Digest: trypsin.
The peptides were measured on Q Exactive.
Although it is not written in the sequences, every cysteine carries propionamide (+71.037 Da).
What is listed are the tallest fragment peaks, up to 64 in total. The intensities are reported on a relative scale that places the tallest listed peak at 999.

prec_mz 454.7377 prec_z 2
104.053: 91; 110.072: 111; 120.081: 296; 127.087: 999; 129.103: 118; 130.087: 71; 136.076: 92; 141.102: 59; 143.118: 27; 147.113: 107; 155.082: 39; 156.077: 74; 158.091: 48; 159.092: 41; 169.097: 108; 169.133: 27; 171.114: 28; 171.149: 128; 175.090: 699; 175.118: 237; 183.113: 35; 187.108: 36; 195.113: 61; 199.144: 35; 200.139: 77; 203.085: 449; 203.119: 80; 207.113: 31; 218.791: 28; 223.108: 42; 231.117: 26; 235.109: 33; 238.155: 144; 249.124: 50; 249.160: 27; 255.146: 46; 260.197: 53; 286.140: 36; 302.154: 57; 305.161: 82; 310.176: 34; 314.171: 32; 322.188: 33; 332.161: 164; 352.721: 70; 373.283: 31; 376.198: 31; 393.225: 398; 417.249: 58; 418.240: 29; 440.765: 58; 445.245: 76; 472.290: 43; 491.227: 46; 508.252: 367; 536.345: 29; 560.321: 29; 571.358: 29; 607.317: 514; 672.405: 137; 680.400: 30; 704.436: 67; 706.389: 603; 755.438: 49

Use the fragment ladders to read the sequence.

The precursor ion at m/z 454.7377 carries charge 2+, so its neutral mass is 907.461 Da.

y-ion ladder, read starting at the C-terminus, from H2O plus a proton (19.018):
y1 175.118: +156.100 = R
y2 322.188: +147.070 = F
y3 393.225: +71.037 = A
y4 508.252: +115.027 = D
y5 607.317: +99.065 = V
y6 706.389: +99.072 = V
Step from the last y ion to MH+: 202.08 = a mass that would fit A + M, or T + T

b series | from N-terminus | start H+ (1.007):
b2 203.085: +202.078 = a mass that would fit A + M, or D + S, or T + T
b3 302.154: +99.069 = V

What the steps support is <gap 202.078>VVDAFR; they leave the rest open.

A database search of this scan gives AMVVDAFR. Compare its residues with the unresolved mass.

202.078 Da is AM, whose residues add up to 202.078.
Calculated mass 907.459 Da; observed 907.461 Da.

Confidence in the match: secure
Fragment annotation:
175.090	a2
706.389	y6
607.317	y5
203.085	b2
393.225	y3
508.252	y4
120.081	imm F
175.118	y1
171.149	internal VV-CO
104.053	imm M
305.161	y2-NH3
302.154	b3
158.091	y1-NH3
491.227	y4-NH3
286.140	internal VDA
199.144	internal VV
322.188	y2
314.171	internal VVD
376.198	y3-NH3
231.117	internal MV